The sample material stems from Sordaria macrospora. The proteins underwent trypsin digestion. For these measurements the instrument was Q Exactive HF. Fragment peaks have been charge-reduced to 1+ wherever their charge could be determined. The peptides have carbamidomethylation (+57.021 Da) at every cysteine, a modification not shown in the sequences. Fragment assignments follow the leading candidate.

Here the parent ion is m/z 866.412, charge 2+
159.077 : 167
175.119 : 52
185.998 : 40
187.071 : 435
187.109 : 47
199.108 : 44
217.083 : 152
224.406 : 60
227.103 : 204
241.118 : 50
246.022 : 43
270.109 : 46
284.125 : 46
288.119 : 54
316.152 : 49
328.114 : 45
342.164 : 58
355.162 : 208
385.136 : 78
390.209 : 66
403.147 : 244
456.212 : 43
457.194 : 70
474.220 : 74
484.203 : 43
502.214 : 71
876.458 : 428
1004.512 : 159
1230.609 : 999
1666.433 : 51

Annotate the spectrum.
175.119 [y1 +R]; 390.209 [y3 +SQ]; 876.458 [y7]; 1004.512 [y9 +GA]; 1230.609 [y11 +PE]; 187.071 [b2 +GE]; 288.119 [b3 +T]; 403.147 [b4 +D]; 502.214 [b5 +V]; 270.109 [b3-H2O]; 385.136 [b4-H2O]; 484.203 [b5-H2O]; 159.077 [a2]; 474.220 [a5]; 199.108 [internal-PE-CO]; 217.083 [internal-TD]; 227.103 [internal-PE]; 284.125 [internal-PEG]; 316.152 [internal-TDV]; 355.162 [internal-PEGA]

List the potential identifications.
GETDVPEGAPEFISQR (prob. 99%)

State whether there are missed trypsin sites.
No.

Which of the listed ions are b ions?
b2, b3, b4 and b5.

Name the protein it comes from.
Chitin synthase (SMACR_03109, A0A8S8ZZ70), residues 524 to 539.